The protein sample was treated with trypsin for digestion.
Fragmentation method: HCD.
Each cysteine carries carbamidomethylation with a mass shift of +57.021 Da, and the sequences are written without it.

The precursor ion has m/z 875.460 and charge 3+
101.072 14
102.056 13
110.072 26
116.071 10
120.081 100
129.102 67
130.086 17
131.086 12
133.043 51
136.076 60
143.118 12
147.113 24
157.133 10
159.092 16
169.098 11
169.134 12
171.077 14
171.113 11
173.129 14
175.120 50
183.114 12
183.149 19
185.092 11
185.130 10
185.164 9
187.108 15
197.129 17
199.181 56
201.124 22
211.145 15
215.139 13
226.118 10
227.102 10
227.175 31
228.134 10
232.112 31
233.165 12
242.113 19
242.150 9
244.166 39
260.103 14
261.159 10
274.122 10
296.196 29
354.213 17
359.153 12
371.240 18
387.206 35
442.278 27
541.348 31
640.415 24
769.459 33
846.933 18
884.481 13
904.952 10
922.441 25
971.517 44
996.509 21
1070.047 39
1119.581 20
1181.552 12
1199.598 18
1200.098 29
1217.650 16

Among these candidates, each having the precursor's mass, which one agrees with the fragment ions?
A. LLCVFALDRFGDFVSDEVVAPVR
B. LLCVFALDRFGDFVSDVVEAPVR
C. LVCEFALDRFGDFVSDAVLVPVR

Option: A; peptide: LLCVFALDRFGDFVSDEVVAPVR.

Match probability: 0.99
Assigned peaks:
- E immonium, 102.056
- F immonium, 120.081
- C(cam) immonium, 133.043
- internal VA-CO, 143.118
- internal AL-CO, 157.133
- internal AP, 169.098
- internal PV-CO, 169.134
- internal VA, 171.113
- y1, 175.120
- internal AL, 185.130
- internal VS, 187.108
- internal PV, 197.129
- a2, 199.181
- b2, 227.175
- internal LC, 274.122
- y3-NH3, 354.213
- y3, 371.240
- b3, 387.206
- y4, 442.278
- y5, 541.348
- y6, 640.415
- y7, 769.459
- y15 2+, 846.933
- y8, 884.481
- y9, 971.517
- y18 2+, 996.509
- y19 2+, 1070.047
- y20 2+, 1119.581
- y21 2+, 1199.598
- y21 2+ M+1, 1200.098
- y11, 1217.650